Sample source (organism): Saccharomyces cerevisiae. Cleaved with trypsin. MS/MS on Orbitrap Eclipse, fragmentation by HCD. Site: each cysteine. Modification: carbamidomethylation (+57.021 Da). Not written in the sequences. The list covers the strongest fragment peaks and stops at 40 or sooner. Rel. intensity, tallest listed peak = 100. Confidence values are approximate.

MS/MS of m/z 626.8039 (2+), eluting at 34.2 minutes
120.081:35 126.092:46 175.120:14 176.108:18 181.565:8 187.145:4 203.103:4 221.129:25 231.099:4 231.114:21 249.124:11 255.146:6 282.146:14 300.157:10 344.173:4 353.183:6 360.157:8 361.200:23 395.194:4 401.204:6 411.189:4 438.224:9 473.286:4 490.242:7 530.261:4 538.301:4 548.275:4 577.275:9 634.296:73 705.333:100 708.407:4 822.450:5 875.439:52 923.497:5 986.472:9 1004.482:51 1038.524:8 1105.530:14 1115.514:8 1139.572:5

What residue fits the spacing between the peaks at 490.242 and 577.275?
Here the gap is 87.033, a match for serine (S) with its residue mass of 87.032.

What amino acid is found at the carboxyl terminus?
It is arginine (R).

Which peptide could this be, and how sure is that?
FTEK(ac)AGSEWR
Assignment confidence: 99%
Close rivals: none found

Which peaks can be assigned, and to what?
immonium F at 120.081, immonium K(ac)-NH3 at 126.092, y(1) at 175.120, TE-CO internal at 203.103, a(2) at 221.129, TE internal at 231.099, b(2)-H2O at 231.114, b(2) at 249.124, EK(ac)-H2O internal at 282.146, EK(ac) internal at 300.157, y(2)-NH3 at 344.173, b(3)-H2O at 360.157, y(2) at 361.200, TEK(ac) internal at 401.204, y(7)++ at 438.224, y(3) at 490.242, b(4)-H2O at 530.261, b(4) at 548.275, y(4) at 577.275, y(5) at 634.296, y(6) at 705.333, y(7) at 875.439, y(8)-H2O at 986.472, y(8) at 1004.482, y(9) at 1105.530